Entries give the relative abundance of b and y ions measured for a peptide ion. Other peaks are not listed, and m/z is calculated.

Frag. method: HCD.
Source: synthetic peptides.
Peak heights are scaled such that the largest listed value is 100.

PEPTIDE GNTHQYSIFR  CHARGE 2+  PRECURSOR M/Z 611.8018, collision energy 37
172.072 17 b2
175.119 34 y1
273.119 3 b3
322.187 11 y2
410.178 12 b4
435.271 7 y3
475.746 32 y7(2+)
522.303 27 y4
526.270 4 y8(2+)
538.237 7 b5
583.291 1 y9(2+)
685.367 75 y5
701.300 3 b6
788.332 3 b7
813.425 100 y6
950.484 28 y7
1051.532 7 y8

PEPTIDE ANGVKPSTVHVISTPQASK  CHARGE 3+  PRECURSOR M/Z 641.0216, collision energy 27
147.113 13 y1
186.087 8 b2
234.145 10 y2
305.182 10 y3
342.177 8 b4
496.270 100 b10(2+)
530.293 15 y5
534.296 36 y10(2+)
545.804 75 b11(2+)
602.346 17 b12(2+)
631.341 7 y6
718.373 40 y7
726.396 31 y14(2+)
790.444 28 y15(2+)
831.457 73 y8
844.460 6 b17(2+)
854.473 39 b9
868.489 10 y17(2+)
930.525 25 y9

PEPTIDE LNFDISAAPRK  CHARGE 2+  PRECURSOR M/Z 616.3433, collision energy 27
147.113 2 y1
228.134 61 b2
303.214 1 y2
315.190 1 y6(2+)
371.732 4 y7(2+)
375.203 10 b3
400.267 20 y3
429.246 3 y8(2+)
471.304 20 y4
490.230 35 b4
502.780 39 y9(2+)
542.341 25 y5
559.801 24 y10(2+)
603.314 10 b5
629.373 100 y6
690.346 2 b6
742.457 36 y7
761.383 2 b7
832.420 2 b8
857.484 42 y8
1004.552 47 y9
1085.574 1 b10
1118.595 6 y10

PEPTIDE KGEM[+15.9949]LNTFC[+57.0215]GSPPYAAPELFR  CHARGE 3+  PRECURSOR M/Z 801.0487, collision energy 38
175.119 30 y1
186.124 3 b2
315.166 4 b3
322.187 8 y2
331.187 10 y5(2+)
366.706 2 y6(2+)
395.692 10 b7(2+)
402.224 2 y7(2+)
435.271 23 y3
462.202 5 b4
469.226 2 b8(2+)
532.282 20 y9(2+)
564.314 5 y4
575.286 10 b5
580.809 66 y10(2+)
661.367 82 y5
689.329 12 b6
732.404 42 y6
790.376 23 b7
803.441 74 y7
835.371 2 b15(2+)
937.445 15 b8
966.504 46 y8
1063.557 100 y9
1097.475 3 b9
1160.610 36 y10
1241.529 7 b11
1304.663 5 y12